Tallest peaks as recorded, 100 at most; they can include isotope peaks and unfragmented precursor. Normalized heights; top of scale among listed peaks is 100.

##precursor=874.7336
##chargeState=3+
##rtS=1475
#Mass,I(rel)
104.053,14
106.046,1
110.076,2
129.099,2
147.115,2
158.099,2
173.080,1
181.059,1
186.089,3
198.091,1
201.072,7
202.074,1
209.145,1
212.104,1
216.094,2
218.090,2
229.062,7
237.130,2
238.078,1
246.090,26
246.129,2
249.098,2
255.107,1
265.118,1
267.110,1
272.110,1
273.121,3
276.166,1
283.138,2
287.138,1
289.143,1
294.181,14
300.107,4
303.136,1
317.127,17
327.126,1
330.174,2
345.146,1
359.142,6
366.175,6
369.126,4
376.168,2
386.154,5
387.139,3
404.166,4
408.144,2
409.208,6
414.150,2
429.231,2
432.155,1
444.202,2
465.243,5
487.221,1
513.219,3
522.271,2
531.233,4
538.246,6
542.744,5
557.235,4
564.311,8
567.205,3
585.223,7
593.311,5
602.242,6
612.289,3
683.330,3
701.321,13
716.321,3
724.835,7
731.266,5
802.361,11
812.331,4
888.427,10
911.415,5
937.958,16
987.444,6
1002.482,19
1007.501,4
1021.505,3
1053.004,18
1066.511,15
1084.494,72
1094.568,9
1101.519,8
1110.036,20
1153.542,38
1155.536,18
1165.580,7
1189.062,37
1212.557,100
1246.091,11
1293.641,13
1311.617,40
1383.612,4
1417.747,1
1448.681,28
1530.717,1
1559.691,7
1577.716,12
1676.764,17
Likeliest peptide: no peptide assigned
Observed mass: 2621.179 Da

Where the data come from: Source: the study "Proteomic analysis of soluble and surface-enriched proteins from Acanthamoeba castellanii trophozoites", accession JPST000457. The sample: organism: Acanthamoeba castellanii; material: trophozoite cells; method: SDS-PAGE gel bands, nanoESI LC-MS/MS. Proteins were proteolysed with trypsin.